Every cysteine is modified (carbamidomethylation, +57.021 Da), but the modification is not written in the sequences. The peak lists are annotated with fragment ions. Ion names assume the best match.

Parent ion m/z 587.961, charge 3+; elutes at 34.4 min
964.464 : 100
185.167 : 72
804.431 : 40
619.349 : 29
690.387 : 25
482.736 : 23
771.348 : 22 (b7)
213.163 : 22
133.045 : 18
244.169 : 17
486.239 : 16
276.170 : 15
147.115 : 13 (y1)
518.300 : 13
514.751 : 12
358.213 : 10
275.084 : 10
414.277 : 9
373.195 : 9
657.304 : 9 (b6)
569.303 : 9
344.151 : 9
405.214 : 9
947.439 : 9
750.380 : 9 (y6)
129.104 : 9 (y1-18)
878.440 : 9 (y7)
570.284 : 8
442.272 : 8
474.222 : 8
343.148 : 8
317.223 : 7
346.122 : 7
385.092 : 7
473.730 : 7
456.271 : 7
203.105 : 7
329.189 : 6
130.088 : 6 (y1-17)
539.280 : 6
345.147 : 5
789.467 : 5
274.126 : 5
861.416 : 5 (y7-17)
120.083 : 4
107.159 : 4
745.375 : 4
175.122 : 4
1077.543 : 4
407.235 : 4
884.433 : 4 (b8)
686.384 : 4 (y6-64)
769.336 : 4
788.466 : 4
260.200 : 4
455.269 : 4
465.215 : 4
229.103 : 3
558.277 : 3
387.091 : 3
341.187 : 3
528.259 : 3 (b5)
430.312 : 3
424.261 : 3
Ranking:
* ARENGENIQDEM(ox)LVK | 0.90
Share of listed intensity explained: 13%; Protein match: ATP synthase subunit b (atpF, A0AAW9JYK0); Position in protein: 87-101; Protein's organism: Carnobacterium maltaromaticum; Measured neutral mass: 1760.861 Da; Residues whose order the peaks leave open: A1-G5, D10-V14
Likely interfering peptide: VICNATLETR, 2+, precursor 588.81. Ions: y1 at 175.122 | b2 at 213.163 | y2 at 276.170 | b3 at 373.195 | y3 at 405.214 | y4 at 518.300 | b5 at 558.277 | y5 at 619.349 | y6 at 690.387 | y7 at 804.431 | y8 at 964.464 | y9 at 1077.543

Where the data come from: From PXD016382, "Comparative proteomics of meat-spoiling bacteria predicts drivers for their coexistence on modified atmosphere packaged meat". The digesting enzyme was trypsin. Fragmentation was carried out by HCD, with Q Exactive HF-X as the instrument.